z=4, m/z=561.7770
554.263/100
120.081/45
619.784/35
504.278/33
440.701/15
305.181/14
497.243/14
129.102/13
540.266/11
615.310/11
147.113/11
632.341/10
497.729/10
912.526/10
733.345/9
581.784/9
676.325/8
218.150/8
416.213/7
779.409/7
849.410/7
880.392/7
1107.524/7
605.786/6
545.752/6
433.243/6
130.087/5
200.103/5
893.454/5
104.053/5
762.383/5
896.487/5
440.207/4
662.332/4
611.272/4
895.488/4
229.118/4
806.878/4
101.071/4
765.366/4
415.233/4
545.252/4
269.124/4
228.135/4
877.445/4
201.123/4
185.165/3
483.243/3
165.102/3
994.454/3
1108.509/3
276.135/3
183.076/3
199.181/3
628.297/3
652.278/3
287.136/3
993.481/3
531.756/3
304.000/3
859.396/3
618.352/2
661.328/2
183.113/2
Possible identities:
#1 LDENRHDLNMLNFQAQSAK: 0.99
Monoisotopic mass: 2243.0753 Da
Intensity explained: 80%
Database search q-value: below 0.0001
Protein's organism: Helicobacter cinaedi
What each peak is:
554.263: b9++
120.081: imm. F
619.784: b10++
504.278: y5
440.701: b7++
305.181: y3
497.243: b8++
129.102: y1-H2O
615.310: y6-NH3
147.113: y1
632.341: y6
733.345: b12++
676.325: b11++
218.150: y2
416.213: y4-NH3
779.409: y7
880.392: b7
1107.524: b9
545.752: b9-NH3++
433.243: y4
130.087: y1-NH3
200.103: int. QA
893.454: y8
104.053: imm. M
762.383: y7-NH3
611.272: b5-NH3
229.118: b2
806.878: b13++
101.071: imm. Q
765.366: b6
415.233: y4-H2O
545.252: b9-H2O++
269.124: int. AQS-H2O
228.135: int. LN
201.123: a2
276.135: int. FQ
628.297: b5
287.136: int. AQS
993.481: b8

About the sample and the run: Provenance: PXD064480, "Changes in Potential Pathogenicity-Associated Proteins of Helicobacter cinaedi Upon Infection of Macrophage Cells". The sample was taken from Helicobacter cinaedi CCUG 18818 = ATCC BAA-847. Recorded for this sample: strain: ATCC BAA-847. For digestion, trypsin was used. These spectra were measured on Q Exactive HF.